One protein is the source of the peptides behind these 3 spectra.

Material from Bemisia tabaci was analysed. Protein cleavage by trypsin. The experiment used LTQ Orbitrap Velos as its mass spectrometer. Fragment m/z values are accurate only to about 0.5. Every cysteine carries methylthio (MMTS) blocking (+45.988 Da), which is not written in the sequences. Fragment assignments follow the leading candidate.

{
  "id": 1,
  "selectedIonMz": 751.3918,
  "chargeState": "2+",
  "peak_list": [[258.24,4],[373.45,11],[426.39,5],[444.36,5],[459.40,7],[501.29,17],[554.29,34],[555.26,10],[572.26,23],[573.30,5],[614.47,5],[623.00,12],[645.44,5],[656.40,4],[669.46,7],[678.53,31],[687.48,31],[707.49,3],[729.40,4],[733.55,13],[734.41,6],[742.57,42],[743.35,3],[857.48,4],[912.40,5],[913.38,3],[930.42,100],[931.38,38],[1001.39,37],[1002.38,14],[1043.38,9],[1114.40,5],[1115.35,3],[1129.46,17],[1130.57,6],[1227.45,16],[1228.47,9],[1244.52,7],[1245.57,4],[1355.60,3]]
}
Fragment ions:
- y7^2 or b3, 373.45
- y4, 459.40
- b4 or y10^2, 501.29
- b5-H2O, 554.29
- b5, 572.26
- b5+i, 573.30
- y12^2, 623.00
- y6, 645.44
- b13^2 or y13-H2O^2, 678.53
- y13^2, 687.48
- y7-NH3, 729.40
- prec-H2O^2, 742.57
- b8, 857.48
- y9-H2O, 912.40
- y9, 930.42
- y9+i, 931.38
- y10, 1001.39
- y10+i, 1002.38
- b10, 1043.38
- b11, 1114.40
- b11+i, 1115.35
- y11, 1129.46
- y11+i, 1130.57
- b12, 1227.45
- b12+i, 1228.47
- y12, 1244.52
- y12+i, 1245.57
Peptide call: KEDKAPSTGEAIQK - 0.90

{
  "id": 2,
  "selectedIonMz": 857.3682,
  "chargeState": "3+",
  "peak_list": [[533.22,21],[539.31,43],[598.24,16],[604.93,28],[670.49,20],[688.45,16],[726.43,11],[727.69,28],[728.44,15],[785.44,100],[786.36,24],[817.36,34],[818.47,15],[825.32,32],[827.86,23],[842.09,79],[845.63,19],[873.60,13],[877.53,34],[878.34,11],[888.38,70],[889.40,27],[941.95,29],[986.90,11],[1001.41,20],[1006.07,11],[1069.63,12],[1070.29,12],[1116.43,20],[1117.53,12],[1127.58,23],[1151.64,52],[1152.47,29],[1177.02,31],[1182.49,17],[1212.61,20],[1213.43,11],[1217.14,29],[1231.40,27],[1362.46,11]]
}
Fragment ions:
- b9^2, 539.31
- b5, 598.24
- b10^2, 604.93
- b11^2, 670.49
- b12^2, 727.69
- b13^2, 785.44
- y7, 817.36
- y7+i, 818.47
- b7, 825.32
- b14^2, 842.09
- y15^2, 873.60
- b15^2, 877.53
- y8, 888.38
- y8+i, 889.40
- b16^2, 941.95
- y17^2, 986.90
- y9, 1001.41
- b17^2, 1006.07
- b18^2, 1070.29
- y10, 1116.43
- y10+i, 1117.53
- b19^2, 1127.58
- y20^2, 1151.64
- b20^2, 1177.02
- b21^2, 1212.61
- y21^2, 1217.14
- y11, 1231.40
- y12, 1362.46
Peptide call: HMDVDQVHDMMDDIAEQQDVAK - 0.99

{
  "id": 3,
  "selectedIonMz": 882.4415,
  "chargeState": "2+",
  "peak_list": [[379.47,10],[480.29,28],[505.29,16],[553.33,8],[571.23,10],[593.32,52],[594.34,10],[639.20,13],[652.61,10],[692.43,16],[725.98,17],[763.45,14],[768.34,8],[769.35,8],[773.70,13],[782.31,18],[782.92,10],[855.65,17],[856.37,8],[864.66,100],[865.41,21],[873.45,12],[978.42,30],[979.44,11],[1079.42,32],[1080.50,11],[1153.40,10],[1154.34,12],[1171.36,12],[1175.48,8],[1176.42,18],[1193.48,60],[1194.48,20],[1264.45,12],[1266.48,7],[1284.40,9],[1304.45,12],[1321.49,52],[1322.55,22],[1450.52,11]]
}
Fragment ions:
- y4, 480.29
- b6-H2O, 553.33
- b6, 571.23
- y5, 593.32
- y5+i, 594.34
- y6, 692.43
- y14^2, 725.98
- y7, 763.45
- b8-H2O, 768.34
- y15^2, 782.31
- y8, 864.66
- prec-H2O^2, 873.45
- y9, 978.42
- y9+i, 979.44
- y10, 1079.42
- y10+i, 1080.50
- b12-H2O, 1153.40
- b12-NH3, 1154.34
- b12, 1171.36
- y11-H2O, 1175.48
- y11-NH3, 1176.42
- y11, 1193.48
- y11+i, 1194.48
- y12, 1264.45
- b13-H2O, 1266.48
- b13, 1284.40
- y13, 1321.49
- y13+i, 1322.55
- y14, 1450.52
Peptide call: EALEGANTNTAVLTTMK - 0.99

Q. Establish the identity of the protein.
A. Charged multivesicular body protein 4b (BEMITA_LOCUS8936, A0A9P0F575).

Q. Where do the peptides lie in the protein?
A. KEDKAPSTGEAIQK (12-25), EALEGANTNTAVLTTMK (91-107), HMDVDQVHDMMDDIAEQQDVAK (119-140).

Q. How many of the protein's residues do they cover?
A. covered=53; length=221 residues; coverage=24%